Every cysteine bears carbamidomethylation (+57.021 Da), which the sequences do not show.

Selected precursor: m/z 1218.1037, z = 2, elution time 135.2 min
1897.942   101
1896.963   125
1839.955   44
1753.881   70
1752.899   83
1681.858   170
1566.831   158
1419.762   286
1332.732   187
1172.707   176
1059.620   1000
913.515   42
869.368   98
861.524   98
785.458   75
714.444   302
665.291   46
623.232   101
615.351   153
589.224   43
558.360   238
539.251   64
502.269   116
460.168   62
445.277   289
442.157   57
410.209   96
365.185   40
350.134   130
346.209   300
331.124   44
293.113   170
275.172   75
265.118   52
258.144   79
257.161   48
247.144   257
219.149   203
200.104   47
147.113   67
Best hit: FVYEGSADFSCLPTFGVIVAQK, confident, 99%
Elemental formula: C113H167N25O33S
Precursor mass error: +2.0 ppm
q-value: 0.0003
Protein's organism: Rattus norvegicus
Neutral mass: 2434.193 Da
Residues the ladder does not order: F1-V2, G5-S6, P13-T14, G16-V17
Matched peaks:
y1: 147.113
int(AQ): 200.104
a2: 219.149
b2: 247.144
y2-H2O: 257.161
y2-NH3: 258.144
int(YE-CO): 265.118
y2: 275.172
int(YE): 293.113
int(GSAD): 331.124
y3: 346.209
int(YEG): 350.134
b3: 410.209
y4: 445.277
int(PTFGV): 502.269
b4: 539.251
y5: 558.360
int(PTFGVI): 615.351
b6-H2O: 665.291
y7: 714.444
y8: 861.524
b8: 869.368
y10: 1059.620
y11: 1172.707
y12: 1332.732
y13: 1419.762
y14: 1566.831
y15: 1681.858
y16: 1752.899
y18: 1896.963

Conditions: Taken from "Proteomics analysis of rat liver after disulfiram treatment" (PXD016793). The sample under study is from Rattus norvegicus. Conditions of this sample: strain: Sprague-Dawley; material: liver; treatment: disulfiram; dose: 100 mg/kg body weight; medium: standard diet; time: 12 weeks. The proteins had been digested by trypsin. Instrument and fragmentation method: Q Exactive, HCD.